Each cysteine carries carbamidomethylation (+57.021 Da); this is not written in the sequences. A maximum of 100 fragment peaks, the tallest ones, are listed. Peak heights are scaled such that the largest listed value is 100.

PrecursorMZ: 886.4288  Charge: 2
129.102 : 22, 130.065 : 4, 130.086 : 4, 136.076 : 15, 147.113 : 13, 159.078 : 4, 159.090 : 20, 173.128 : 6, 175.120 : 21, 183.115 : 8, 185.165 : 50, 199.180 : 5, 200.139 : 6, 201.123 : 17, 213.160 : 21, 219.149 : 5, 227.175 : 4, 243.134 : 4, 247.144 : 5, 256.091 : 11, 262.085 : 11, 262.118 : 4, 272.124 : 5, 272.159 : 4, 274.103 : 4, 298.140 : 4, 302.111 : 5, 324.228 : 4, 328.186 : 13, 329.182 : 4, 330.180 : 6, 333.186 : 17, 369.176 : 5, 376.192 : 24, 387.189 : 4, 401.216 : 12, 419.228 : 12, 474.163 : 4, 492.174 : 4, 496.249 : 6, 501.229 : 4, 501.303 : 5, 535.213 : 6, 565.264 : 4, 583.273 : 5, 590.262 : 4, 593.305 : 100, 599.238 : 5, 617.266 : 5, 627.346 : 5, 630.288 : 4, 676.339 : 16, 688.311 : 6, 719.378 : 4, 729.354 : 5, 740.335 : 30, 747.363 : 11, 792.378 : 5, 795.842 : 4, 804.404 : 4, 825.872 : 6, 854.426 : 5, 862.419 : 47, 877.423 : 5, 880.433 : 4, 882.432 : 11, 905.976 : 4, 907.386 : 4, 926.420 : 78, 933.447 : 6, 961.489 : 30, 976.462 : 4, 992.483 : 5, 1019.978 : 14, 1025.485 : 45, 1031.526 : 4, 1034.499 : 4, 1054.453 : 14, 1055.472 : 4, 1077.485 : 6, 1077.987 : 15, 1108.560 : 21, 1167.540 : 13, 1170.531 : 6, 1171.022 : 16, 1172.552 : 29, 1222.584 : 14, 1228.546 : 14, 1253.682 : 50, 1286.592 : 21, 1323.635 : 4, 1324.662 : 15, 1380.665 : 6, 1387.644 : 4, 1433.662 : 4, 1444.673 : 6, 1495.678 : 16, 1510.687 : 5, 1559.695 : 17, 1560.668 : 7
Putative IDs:
1) LVDGTNFVWM(ox)PYGTR | very strong
Modifications: oxidation on M10 | Formula: C81H118N20O23S | Error: +1.8 ppm | Matched intensity: 56% | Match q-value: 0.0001 | Protein match: C-type lectin domain-containing protein (PSYICH_LOCUS3182, A0A9P0CPQ3) | Location: 117-131 | Residues whose order the peaks leave open: L1-V2, G13-T14
Interpreted peaks: y1 (175.120), y3 (333.186), y4 (496.249), y5 (593.305), y6 (740.335), y7 (926.420), y8 (1025.485), y9 (1172.552), y10 (1286.592), y11 (1387.644), y12 (1444.673), y13 (1559.695), b2 (213.160), b3 (328.186), b7 (747.363), y6-CH4SO (676.339), y7-CH4SO (862.419), y8-CH4SO (961.489), y9-CH4SO (1108.560), y12-CH4SO (1380.665), b6-NH3 (583.273), b7-H2O (729.354), a2 (185.165), parent-CH4SO²⁺ (854.426), parent-H2O²⁺ (877.423), int. GT (159.078), int. FV-CO (219.149), int. FV (247.144), int. DGT-H2O (256.091), int. NF (262.118), int. VDG (272.124), int. DGT (274.103), immonium Y (136.076), immonium W (159.090)

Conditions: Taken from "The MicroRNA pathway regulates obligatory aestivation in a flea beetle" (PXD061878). The origin of the sample is Psylliodes chrysocephalus. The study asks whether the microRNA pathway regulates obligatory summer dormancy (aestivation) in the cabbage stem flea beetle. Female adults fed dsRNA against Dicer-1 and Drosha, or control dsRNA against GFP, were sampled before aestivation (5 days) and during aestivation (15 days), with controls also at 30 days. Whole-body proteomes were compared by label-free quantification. Conditions of this sample: material: whole body, adult females (pool of 4). Proteolysis was carried out with trypsin. Instrument: Q Exactive, HCD.